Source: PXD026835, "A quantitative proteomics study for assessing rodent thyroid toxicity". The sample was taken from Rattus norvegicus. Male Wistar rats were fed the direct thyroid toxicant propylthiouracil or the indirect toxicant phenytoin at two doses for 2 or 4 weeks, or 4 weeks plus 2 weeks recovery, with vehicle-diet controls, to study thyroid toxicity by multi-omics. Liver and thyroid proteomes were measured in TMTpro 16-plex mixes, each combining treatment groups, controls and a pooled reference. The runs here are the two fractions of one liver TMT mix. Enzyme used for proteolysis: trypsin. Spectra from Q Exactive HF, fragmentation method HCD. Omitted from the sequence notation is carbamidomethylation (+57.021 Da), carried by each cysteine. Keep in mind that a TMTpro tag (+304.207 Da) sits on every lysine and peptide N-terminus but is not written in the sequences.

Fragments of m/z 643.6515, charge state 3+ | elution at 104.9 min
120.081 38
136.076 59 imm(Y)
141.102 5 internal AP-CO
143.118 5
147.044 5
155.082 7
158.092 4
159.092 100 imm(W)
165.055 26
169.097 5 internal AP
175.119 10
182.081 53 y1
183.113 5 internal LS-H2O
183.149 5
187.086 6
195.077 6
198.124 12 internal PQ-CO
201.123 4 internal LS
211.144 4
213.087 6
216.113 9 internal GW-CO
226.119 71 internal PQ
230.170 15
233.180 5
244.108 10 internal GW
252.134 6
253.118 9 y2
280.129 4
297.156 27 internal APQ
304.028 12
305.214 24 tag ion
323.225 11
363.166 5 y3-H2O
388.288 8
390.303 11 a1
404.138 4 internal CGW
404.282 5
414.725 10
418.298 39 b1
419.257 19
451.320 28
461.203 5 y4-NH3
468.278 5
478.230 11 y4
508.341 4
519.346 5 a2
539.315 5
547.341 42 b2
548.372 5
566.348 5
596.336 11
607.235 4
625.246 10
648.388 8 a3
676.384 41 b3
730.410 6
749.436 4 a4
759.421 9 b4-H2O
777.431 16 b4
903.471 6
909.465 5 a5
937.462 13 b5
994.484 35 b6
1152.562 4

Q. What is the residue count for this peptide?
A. It has 14 residues.

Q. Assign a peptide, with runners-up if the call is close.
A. LEETCGWLSAPQAY
Confidence in the match: confident, 99%